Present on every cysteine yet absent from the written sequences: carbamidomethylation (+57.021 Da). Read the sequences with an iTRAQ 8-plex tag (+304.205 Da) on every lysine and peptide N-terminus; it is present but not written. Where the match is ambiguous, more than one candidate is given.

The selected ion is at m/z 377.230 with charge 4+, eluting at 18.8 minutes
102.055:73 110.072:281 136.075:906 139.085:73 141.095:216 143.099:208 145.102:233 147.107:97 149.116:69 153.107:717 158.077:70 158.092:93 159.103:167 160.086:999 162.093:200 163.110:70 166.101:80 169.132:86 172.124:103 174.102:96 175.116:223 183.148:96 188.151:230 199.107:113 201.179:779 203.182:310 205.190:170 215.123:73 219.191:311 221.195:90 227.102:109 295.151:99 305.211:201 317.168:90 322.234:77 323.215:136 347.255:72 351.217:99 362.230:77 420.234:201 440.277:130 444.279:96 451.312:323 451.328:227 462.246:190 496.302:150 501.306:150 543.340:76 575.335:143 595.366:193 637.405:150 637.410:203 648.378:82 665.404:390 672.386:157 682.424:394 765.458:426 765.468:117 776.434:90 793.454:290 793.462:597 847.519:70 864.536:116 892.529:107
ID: RGFQVYK
Chance of being right: 98%
Could also be: none close
Mods: only the fixed ones
Elemental formula: C56[13C]14H112N18[15N]2O16
Bonds covered: 4 of 6
Protein's organism: Mus musculus
Measured neutral mass: 1504.891 Da
Residues the ladder does not order: R1-F3
Annotated peaks:
* 136.075 = imm. Y
* 305.211 = cleaved tag
* 451.312 = y1+
* 501.306 = b2-NH3+
* 637.410 = a3+
* 648.378 = b3-NH3+
* 665.404 = b3+
* 765.468 = a4+
* 776.434 = b4-NH3+
* 793.462 = b4+
* 864.536 = a5+
* 892.529 = b5+

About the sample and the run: Organism(s): Mus musculus. Experimental condition: material: cultured fibroblast cells; time: 24 h treatment; medium: DMEM with 10% fetal bovine serum; mixed in run: normal NIH-3T3 and Ras-transformed NIH-3T3 cells treated with vehicle (DMSO), geldanamycin, PU-H71 or pochoxime A. Digestion enzyme: trypsin. For these measurements the instrument was TripleTOF 5600.